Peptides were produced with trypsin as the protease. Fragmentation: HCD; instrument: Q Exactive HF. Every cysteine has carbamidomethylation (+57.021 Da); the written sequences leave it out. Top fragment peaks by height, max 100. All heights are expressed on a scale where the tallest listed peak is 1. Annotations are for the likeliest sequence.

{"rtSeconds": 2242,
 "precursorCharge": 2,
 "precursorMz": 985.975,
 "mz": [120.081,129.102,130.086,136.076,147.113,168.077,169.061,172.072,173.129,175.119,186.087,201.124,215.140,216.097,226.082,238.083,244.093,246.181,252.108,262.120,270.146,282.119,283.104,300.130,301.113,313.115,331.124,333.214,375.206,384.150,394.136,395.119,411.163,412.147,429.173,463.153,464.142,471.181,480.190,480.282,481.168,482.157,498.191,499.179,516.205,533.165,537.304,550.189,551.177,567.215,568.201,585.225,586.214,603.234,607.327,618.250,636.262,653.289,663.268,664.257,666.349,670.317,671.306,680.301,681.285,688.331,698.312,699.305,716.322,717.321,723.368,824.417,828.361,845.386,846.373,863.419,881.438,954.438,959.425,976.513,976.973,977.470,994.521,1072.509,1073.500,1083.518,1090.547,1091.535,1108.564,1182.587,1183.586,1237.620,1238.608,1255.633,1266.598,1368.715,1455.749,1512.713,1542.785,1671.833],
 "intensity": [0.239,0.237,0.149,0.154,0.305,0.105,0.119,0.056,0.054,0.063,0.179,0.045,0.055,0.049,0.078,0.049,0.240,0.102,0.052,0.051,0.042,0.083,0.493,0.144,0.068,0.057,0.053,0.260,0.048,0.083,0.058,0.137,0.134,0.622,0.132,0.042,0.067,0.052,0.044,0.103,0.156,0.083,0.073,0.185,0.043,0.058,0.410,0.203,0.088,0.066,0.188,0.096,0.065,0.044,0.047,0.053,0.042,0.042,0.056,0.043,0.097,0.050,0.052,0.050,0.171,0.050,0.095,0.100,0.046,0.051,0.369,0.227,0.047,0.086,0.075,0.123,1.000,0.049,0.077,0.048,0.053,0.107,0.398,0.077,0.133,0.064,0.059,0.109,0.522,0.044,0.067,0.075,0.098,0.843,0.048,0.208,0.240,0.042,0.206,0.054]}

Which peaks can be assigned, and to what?
120.081 [immonium F], 129.102 [y1-H2O], 130.086 [y1-NH3], 147.113 [y1], 168.077 [b2-H2O], 169.061 [b2-NH3], 172.072 [int(GN)], 173.129 [int(SI-CO)], 186.087 [b2], 201.124 [int(SI)], 216.097 [int(GTG)], 226.082 [int(NE-H2O)], 244.093 [int(NE)], 246.181 [y2], 262.120 [int(FN)], 282.119 [b3-H2O], 283.104 [b3-NH3], 300.130 [b3], 301.113 [int(GNE)], 313.115 [int(NES-H2O)], 331.124 [int(NES)], 333.214 [y3], 375.206 [int(IFN)], 411.163 [b4-H2O], 412.147 [b4-NH3], 429.173 [b4], 480.282 [y4], 498.191 [b5-H2O], 499.179 [b5-NH3], 516.205 [b5], 537.304 [y5], 585.225 [b6-H2O], 586.214 [b6-NH3], 603.234 [b6], 666.349 [y6], 688.331 [a7], 698.312 [b7-H2O], 716.322 [b7], 723.368 [y7], 824.417 [y8], 845.386 [b8-H2O], 863.419 [y9-H2O], 881.438 [y9], 959.425 [b9-H2O], 976.513 [y10-H2O], 976.973 [prec-H2O++], 977.470 [prec-NH3++], 994.521 [y10], 1072.509 [b10-H2O], 1073.500 [b10-NH3], 1090.547 [y11-H2O], 1091.535 [y11-NH3], 1108.564 [y11], 1237.620 [y12-H2O], 1238.608 [y12-NH3], 1255.633 [y12], 1368.715 [y13], 1455.749 [y14], 1542.785 [y15], 1671.833 [y16]

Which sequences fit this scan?
- QGNESSIFNLGTGEGFSVK [0.99]

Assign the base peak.
m/z 881.438 is labelled y9, which refers to the last 9 residues (GTGEGFSVK), charge 1+.

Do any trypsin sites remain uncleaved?
No.

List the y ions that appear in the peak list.
y1, y2, y3, y4, y5, y6, y7, y8, y9, y10, y11, y12, y13, y14, y15 and y16.

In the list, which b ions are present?
b2, b3, b4, b5, b6 and b7.